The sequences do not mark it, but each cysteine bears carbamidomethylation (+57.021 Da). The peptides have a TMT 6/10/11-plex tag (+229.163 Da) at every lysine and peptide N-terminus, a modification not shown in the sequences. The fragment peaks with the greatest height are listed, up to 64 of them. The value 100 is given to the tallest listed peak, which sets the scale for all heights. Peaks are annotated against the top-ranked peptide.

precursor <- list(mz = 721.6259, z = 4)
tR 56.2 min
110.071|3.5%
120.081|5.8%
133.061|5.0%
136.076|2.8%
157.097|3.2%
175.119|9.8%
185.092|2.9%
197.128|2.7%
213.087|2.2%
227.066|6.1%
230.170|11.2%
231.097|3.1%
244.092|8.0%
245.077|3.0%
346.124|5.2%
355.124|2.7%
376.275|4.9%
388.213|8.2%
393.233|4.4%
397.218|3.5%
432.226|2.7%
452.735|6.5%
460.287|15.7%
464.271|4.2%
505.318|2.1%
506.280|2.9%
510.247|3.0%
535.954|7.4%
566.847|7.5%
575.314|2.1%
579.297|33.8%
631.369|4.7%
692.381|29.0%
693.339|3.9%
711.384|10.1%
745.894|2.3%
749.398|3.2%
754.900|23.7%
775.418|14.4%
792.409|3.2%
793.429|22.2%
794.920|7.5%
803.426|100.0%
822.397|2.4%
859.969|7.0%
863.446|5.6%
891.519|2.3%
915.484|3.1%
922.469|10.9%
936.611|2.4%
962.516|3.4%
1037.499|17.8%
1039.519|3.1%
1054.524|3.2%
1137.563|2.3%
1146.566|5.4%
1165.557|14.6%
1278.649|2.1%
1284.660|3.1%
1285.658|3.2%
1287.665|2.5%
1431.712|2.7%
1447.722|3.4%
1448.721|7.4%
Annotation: y1 = 175.119, y4 = 460.287, y5 = 575.314, y8^2 = 566.847, y9^2 = 631.369, y10^2 = 711.384, y11^2 = 754.900, y12^2 = 803.426, y12^3 = 535.954, y13^2 = 859.969, b1 = 393.233, b2 = 464.271, b3 = 579.297, b4 = 692.381, b5 = 793.429, b6 = 922.469, b7 = 1037.499, b8 = 1165.557, b9 = 1278.649, y11-H2O^2 = 745.894, y12-NH3^2 = 794.920, y14-NH3^2 = 915.484, b5-H2O = 775.418, b16-NH3^2 = 1146.566, a8 = 1137.563, int PS-CO = 157.097, int PS = 185.092, int TE-H2O = 213.087, int ED-H2O = 227.066, int TE = 231.097, int DQ = 244.092, int ED = 245.077, int TED = 346.124, Imm-Y = 136.076, tag ion = 230.170
Best match: YADLTEDQLPSCESLKDTIAR 99%
PTMs: only the fixed ones
Chemical formula: C118[13C]8H205N29[15N]2O43S
Monoisotopic mass: 2882.4737 Da
Error: +0.3 ppm
Share of listed intensity explained: 79%
Source protein: Phosphoglycerate mutase 1 (Pgam1, Q9DBJ1)
Taxon: Mus musculus
Order not shown by the fragments: S14-K16, T18-A20

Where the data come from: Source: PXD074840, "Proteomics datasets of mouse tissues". Organism(s): Mus musculus. Sample details: strain: C57BL/6N; sex: male and female mixed in TMT set. The peptides result from digestion with trypsin. The spectra come from Orbitrap Exploris 240, and fragmentation was by HCD.